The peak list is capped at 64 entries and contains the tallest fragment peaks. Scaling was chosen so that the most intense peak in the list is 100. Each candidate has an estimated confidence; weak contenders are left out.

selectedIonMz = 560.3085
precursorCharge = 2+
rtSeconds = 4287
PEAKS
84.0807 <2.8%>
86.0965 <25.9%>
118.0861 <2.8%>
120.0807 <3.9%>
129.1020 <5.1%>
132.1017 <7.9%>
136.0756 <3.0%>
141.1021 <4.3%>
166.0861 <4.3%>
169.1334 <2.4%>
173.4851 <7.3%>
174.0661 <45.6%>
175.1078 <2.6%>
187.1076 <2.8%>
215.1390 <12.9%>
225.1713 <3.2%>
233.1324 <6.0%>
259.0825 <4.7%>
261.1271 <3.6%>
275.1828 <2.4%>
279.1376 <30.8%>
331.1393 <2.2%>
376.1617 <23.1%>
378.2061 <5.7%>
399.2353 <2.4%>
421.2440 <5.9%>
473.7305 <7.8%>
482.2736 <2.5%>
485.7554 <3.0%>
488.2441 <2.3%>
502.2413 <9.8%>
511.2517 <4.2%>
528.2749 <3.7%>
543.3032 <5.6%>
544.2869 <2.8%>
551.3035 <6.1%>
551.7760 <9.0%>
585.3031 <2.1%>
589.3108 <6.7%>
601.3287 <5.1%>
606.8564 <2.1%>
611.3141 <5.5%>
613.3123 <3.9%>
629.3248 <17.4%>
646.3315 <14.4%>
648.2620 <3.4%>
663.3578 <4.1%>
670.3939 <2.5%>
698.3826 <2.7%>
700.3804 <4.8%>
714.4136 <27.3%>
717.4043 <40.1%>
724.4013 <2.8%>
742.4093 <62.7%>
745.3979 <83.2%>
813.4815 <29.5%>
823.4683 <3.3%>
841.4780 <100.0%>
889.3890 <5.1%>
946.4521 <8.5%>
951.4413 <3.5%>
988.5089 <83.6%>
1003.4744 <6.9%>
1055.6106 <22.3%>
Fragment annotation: y1 +L (132.1017), y2 +M[+15.9949] (279.1376), y3 +V (378.2061), b3 +RLE (399.2353), b4 +E (528.2749), b5 +T (629.3248), b6 +L (742.4093), b7 +V (841.4780), b7^2 (421.2440), b8 +M[+15.9949] (988.5089), y2-64 (215.1390), y2-18 (261.1271), b4-17 (511.2517), b5-18 (611.3141), b6-18 (724.4013), b7-18 (823.4683), b8-18^2 (485.7554), a5 (601.3287), a6 (714.4136), a7 (813.4815), precursor-18^2 (551.3035), imm. L/I (86.0965)
Possible sequences: {"RLEETLVM[+15.9949]L": "99%"}
PTMs: oxidation on M8
Intensity explained: 54%
Cleavages seen: 6 of 8
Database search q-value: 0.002
From protein: Glucoside xylosyltransferase 2 (GXYLT2, A0PJZ3)
Measured neutral mass: 1118.602 Da
Stretches of unproven order: R1-E3

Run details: Origin (species): Homo sapiens. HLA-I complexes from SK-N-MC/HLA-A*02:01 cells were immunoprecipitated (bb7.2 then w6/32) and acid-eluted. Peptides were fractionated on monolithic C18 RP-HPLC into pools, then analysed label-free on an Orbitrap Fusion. Recorded for this sample: run type: fraction series; strain: SK-N-MC expressing HLA-A*02:01; material: cells; health: Ewing sarcoma; treatment: untreated; extract: HLA class I peptides (bb7.2 immunoprecipitation); fraction: 1. The peptides were not produced by a protease digestion step. Instrument: Orbitrap Fusion.